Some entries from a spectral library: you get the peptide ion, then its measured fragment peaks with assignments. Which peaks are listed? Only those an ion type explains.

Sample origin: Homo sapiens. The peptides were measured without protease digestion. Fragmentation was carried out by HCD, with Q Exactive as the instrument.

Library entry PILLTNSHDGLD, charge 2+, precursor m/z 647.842
143.119 2 int. GL-CO
171.114 2 int. GL
183.150 100 a2
187.145 1 int. LT-CO
199.182 5 int. IL-CO
211.146 62 b2
215.141 1 int. LT
225.100 1 int. SH
227.177 4 int. IL
253.095 2 int. HD
286.142 2 y3-H2O
324.230 31 b3
409.321 3 a4
437.315 4 b4
440.192 2 int. TNSH
454.171 2 int. NSHD
496.267 3 b9^2
524.778 7 b10^2
556.240 10 y5
625.264 1 y6-H2O
638.834 2 prec-H2O^2
639.324 2 prec-NH3^2
643.272 7 y6
757.317 8 y7
840.353 4 y8-H2O
841.344 2 y8-NH3
858.365 28 y8
953.437 4 y9-H2O
971.450 28 y9
1066.524 7 y10-H2O
1084.535 52 y10
1179.615 1 y11-H2O
1180.600 1 y11-NH3
1197.620 9 y11
Confidence: very high